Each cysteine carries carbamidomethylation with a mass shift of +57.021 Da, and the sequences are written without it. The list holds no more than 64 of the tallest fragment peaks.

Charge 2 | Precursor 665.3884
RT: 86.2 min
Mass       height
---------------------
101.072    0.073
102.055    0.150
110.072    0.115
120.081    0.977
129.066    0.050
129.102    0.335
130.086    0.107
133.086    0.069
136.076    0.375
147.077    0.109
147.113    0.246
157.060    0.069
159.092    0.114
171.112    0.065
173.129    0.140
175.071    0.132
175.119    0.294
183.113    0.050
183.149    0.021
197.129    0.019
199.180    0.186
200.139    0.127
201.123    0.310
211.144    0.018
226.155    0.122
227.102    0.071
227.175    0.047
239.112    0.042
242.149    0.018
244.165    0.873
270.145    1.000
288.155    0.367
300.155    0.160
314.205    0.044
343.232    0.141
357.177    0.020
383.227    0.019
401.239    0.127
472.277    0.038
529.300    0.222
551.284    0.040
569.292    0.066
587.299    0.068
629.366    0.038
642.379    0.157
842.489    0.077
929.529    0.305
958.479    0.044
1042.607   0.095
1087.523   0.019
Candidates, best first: {"SSLLSSLLGEVPK": "fairly high, 85%", "something else": "very low, 15%"}
Modifications: none
Formula: C59H104N14O20
Intensity explained: 68%
Neutral mass: 1328.762 Da
Ion assignments:
m/z 102.055: imm E
m/z 129.102: y1-H2O
m/z 130.086: y1-NH3
m/z 147.077: a2
m/z 147.113: y1
m/z 157.060: b2-H2O
m/z 171.112: LG internal
m/z 173.129: SL-CO internal
m/z 175.071: b2
m/z 183.113: SL-H2O internal
m/z 197.129: VP internal
m/z 199.180: LL-CO internal
m/z 201.123: SL internal
m/z 226.155: y2-H2O
m/z 227.175: LL internal
m/z 244.165: y2
m/z 270.145: b3-H2O
m/z 288.155: b3
m/z 300.155: LGE internal
m/z 314.205: SLL internal
m/z 343.232: y3
m/z 383.227: b4-H2O
m/z 401.239: b4
m/z 472.277: y4
m/z 529.300: y5
m/z 642.379: y6
m/z 842.489: y8
m/z 929.529: y9
m/z 1042.607: y10

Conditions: Species: Arabidopsis thaliana. The sample: strain: Col-0; material: roots; treatment: naphthyl acetic acid; dose: 5 µM; time: 3 days after treatment (17 days growth); medium: 0.3x Murashige and Skoog, 1% sucrose, liquid; extract: anti-GFP co-immunoprecipitation of crosslinked microsomes. The protease used was trypsin. Spectrometer: Q Exactive.